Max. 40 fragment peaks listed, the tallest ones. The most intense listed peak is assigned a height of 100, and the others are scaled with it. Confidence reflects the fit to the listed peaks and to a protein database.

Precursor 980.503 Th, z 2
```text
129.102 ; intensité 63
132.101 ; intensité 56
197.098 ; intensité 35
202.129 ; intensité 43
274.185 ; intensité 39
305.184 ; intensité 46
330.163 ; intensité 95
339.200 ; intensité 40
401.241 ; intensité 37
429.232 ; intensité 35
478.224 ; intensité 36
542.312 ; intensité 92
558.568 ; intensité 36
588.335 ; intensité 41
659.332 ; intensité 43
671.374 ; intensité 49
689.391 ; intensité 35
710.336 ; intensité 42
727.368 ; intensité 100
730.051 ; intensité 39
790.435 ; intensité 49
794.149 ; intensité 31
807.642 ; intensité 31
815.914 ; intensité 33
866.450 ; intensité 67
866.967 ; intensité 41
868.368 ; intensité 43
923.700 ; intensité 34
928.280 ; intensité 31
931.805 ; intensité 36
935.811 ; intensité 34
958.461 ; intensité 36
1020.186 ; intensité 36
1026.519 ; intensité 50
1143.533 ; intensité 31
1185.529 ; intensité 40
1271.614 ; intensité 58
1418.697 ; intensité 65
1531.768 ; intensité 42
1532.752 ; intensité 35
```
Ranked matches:
  IDTVLFTGSAEVGHEVASK: secure, 99%
PTMs: none
Elemental formula: C86H138N22O30
Calculated mass: 1958.9949 Da
Explained intensity: 50%
Bonds covered: 9 of 18
Protein match: Aldehyde dehydrogenase (putA, I3R3V2)
Organism: Haloferax mediterranei
Measured neutral mass: 1958.991 Da
Residues the ladder does not order: I1-D2, G8-S9, A10-V12, G13-V16, A17-K19
Marked peaks: 129.102 y1-H2O+ | 305.184 y3+ | 330.163 b3+ | 429.232 b4+ | 542.312 b5+ | 671.374 b6-H2O+ | 689.391 b6+ | 710.336 y7-NH3+ | 727.368 y7+ | 790.435 b7+ | 815.914 y16++ | 866.450 y17++ | 1026.519 y10+ | 1271.614 y13+ | 1418.697 y14+ | 1531.768 y15+

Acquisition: Sample source (organism): Haloferax mediterranei ATCC 33500. The study characterises the membrane proteome of the haloarchaeon Haloferax mediterranei grown anaerobically with nitrate (denitrifying conditions). Membranes were solubilised with Triton X-100 into micelles, which were enriched for denitrification enzymes by two anion-exchange chromatography steps, and the crude extract and eluates were analysed by LC-MS/MS. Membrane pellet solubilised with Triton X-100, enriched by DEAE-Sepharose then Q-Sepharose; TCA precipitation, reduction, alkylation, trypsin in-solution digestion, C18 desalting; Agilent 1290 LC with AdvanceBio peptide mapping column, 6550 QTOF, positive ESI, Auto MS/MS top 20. Experimental condition: strain: R-4 (ATCC 33500); material: membrane fraction (detergent micelles); genotype: wild type; treatment: anaerobic with 50 mM nitrate (denitrifying); time: 6 days anaerobic incubation; medium: 20% salt water with 0.5% yeast extract; extract: Triton X-100 solubilised membrane proteins; method: reversed-phase peptide LC, positive ESI QTOF, Auto MS/MS. The digest was prepared with trypsin. The peptide ions were fragmented by CID.